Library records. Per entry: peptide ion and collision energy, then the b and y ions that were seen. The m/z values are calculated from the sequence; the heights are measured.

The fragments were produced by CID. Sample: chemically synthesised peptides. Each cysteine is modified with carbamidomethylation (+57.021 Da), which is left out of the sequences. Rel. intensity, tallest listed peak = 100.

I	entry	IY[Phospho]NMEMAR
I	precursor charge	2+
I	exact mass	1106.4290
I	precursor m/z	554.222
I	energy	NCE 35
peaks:
175.119|7.0 [y1]
246.156|11.0 [y2]
357.121|44.0 [b2]
376.165|3.0 [y6++]
377.197|36.0 [y3]
471.164|33.0 [b3]
497.680|2.0 [y7++]
506.239|48.0 [y4]
602.204|17.0 [b4]
637.280|23.0 [y5]
731.247|11.0 [b5]
751.323|100.0 [y6]
862.287|6.0 [b6]
933.325|5.0 [b7]
994.352|31.0 [y7]
//

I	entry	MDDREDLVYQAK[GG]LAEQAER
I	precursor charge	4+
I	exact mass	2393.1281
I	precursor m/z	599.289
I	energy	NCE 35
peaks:
175.119|1.0 [y1]
247.075|2.0 [b2]
304.162|3.0 [y2]
316.654|2.0 [y5++]
352.172|3.0 [y6++]
375.199|10.0 [y3]
381.640|2.0 [b6++]
408.714|4.0 [y7++]
419.890|2.0 [y10+++]
438.182|4.0 [b7++]
474.244|50.0 [y11+++]
487.716|14.0 [b8++]
503.257|14.0 [y4]
507.267|6.0 [y12+++]
518.203|2.0 [b4]
526.912|2.0 [b12+++]
529.783|24.0 [y8++]
544.962|1.0 [y13+++]
564.607|2.0 [b13+++]
565.302|53.0 [y9++]
569.248|11.0 [b9++]
583.304|1.0 [y14+++]
588.286|8.0 [b14+++]
626.318|1.0 [y15+++]
629.331|21.0 [y10++]
631.300|2.0 [b15+++]
632.300|14.0 [y5]
633.277|15.0 [b10++]
647.245|2.0 [b5]
668.796|8.0 [b11++]
673.986|3.0 [b16+++]
678.352|2.0 [y16+++]
703.337|8.0 [y6]
710.863|100.0 [y11++]
716.694|9.0 [y17+++]
740.679|2.0 [b18+++]
755.036|24.0 [y18+++]
760.397|15.0 [y12++]
762.272|3.0 [b6]
789.865|8.0 [b12++]
816.421|4.0 [y7]
846.406|4.0 [b13++]
875.356|14.0 [b7]
881.925|5.0 [b14++]
946.446|3.0 [b15++]
974.425|22.0 [b8]
1137.488|2.0 [b9]
//

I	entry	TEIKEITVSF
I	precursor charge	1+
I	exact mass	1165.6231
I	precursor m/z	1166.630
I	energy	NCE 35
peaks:
472.277|3.0 [b4]
601.319|10.0 [b5]
714.403|29.0 [b6]
815.451|12.0 [b7]
823.456|5.0 [y7]
914.519|100.0 [b8]
936.540|12.0 [y8]
1001.551|29.0 [b9]
//

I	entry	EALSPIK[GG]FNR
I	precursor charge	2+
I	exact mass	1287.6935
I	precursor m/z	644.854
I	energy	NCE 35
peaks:
201.087|19.0 [b2]
289.162|10.0 [y2]
314.171|12.0 [b3]
396.230|4.0 [y5++]
401.203|13.0 [b4]
427.243|4.0 [b7++]
436.230|30.0 [y3]
444.756|69.0 [y6++]
488.272|67.0 [y7++]
498.256|14.0 [b5]
544.814|27.0 [y8++]
557.798|9.0 [b9++]
580.333|20.0 [y9++]
611.340|13.0 [b6]
678.368|26.0 [y4]
791.452|6.0 [y5]
853.478|11.0 [b7]
888.505|100.0 [y6]
975.537|37.0 [y7]
1000.546|6.0 [b8]
1088.621|3.0 [y8]
1114.589|4.0 [b9]
1159.658|3.0 [y9]
//

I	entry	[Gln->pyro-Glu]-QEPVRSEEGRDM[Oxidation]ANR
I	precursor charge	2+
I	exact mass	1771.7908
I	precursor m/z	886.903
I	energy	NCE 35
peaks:
360.199|1.0 [y3]
507.234|21.0 [y4]
593.304|4.0 [b5]
622.261|10.0 [y5]
633.789|3.0 [b11++]
668.805|3.0 [y11++]
680.336|4.0 [b6]
742.825|2.0 [b13++]
766.865|22.0 [y13++]
778.362|9.0 [y6]
799.847|33.0 [b14++]
809.379|100.0 [b7]
831.387|2.0 [y14++]
835.384|15.0 [y7]
938.421|32.0 [b8]
964.427|5.0 [y8]
995.443|3.0 [b9]
1093.469|2.0 [y9]
1151.544|13.0 [b10]
1180.501|2.0 [y10]
1266.571|28.0 [b11]
1598.686|4.0 [b14]
//